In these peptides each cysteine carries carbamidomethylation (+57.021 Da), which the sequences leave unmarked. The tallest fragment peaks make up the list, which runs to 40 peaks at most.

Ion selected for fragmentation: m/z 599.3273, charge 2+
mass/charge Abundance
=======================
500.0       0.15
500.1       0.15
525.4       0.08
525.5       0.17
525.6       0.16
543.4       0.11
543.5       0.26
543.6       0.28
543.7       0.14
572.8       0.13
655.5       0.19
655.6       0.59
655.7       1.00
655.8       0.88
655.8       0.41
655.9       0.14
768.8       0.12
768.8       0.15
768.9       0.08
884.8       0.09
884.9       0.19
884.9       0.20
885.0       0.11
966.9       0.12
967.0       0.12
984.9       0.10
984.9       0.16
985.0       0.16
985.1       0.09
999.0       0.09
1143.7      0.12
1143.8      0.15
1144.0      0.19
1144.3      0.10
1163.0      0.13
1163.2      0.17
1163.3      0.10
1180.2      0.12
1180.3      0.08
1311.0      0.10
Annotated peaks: y7 655.7 | b5 543.6 | b5-H2O 525.5 | y10 984.9 | y8 768.8 | y10-H2O or a10 966.9
Plausible peptides:
1) VNSEIPSPVAGK (confidence 90%)
Modified residues: none
Calculated monoisotopic mass: 1196.6401 Da
Error: -0.0 ppm
Intensity explained: 24%
Bond coverage: 3 of 11
Protein match: Dihydrolipoyl dehydrogenase (lpdA, A0AAE2EIN0)
Neutral mass: 1196.640 Da

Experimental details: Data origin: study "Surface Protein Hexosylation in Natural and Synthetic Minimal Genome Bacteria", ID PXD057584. The study's record names Mycoplasmoides genitalium G37 and Mycoplasma mycoides subsp. capri str. GM12. Sample details: strain: JCVI-Syn3A; material: membrane-enriched cell fraction; genotype: synthetic minimal genome; medium: SP4 medium with 3 mg/mL maltose; time: stationary phase; extract: trypsin/Lys-C digest, C18 cleanup. The enzyme used for digestion was trypsin. MS used: LTQ Orbitrap Velos Pro. Fragments were measured at unit resolution, so match them within 0.5 m/z.